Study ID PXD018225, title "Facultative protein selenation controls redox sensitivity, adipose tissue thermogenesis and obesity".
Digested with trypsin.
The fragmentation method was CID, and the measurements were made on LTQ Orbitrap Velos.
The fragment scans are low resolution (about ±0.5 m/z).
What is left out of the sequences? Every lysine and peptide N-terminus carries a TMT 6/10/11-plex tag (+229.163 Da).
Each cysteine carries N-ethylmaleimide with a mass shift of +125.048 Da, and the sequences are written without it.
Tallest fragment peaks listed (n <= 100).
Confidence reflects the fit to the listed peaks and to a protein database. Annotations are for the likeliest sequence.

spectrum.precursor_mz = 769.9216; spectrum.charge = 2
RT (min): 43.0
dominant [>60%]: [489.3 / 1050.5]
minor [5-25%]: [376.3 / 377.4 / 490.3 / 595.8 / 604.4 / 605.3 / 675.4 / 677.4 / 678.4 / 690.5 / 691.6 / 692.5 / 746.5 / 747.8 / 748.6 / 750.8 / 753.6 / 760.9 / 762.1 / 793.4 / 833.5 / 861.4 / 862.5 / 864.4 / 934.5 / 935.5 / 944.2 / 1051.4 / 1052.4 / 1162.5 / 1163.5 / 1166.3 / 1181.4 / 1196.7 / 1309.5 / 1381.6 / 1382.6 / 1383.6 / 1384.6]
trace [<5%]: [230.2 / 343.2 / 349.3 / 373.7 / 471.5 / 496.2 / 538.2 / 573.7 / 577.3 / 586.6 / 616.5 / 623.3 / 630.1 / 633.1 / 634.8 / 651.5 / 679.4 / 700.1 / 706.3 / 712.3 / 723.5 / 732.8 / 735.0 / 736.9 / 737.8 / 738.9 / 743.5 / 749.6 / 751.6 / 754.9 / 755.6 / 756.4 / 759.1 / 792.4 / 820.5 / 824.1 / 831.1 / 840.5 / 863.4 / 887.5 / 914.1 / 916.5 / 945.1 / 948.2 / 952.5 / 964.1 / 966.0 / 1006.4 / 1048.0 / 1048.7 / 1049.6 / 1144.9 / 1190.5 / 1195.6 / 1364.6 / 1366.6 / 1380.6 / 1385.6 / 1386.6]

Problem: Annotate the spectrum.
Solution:
349.3	a(1)
373.7	y(5)²⁺
376.3	y(1)
489.3	y(2)
490.3	y(2) M+1
577.3	a(2)
604.4	y(3)
605.3	b(2)
675.4	y(4)
706.3	b(3)
746.5	y(5)
760.9	prec-H2O²⁺
793.4	b(4)
833.5	y(6)
864.4	b(5)
916.5	y(7)-H2O
934.5	y(7)
1050.5	b(7)
1051.4	b(7) M+1
1162.5	y(8)

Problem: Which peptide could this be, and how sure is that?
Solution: FCTSAADLK (99%)

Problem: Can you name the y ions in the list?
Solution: y1, y2, y3, y4, y5, y6, y7 and y8.

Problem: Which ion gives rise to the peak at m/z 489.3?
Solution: The peak at m/z 489.3 is y(2): the last 2 residues (LK), charge 1+.

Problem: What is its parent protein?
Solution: Nucleoporin Nup37 (Nup37, Q9CWU9), residues 95 to 103.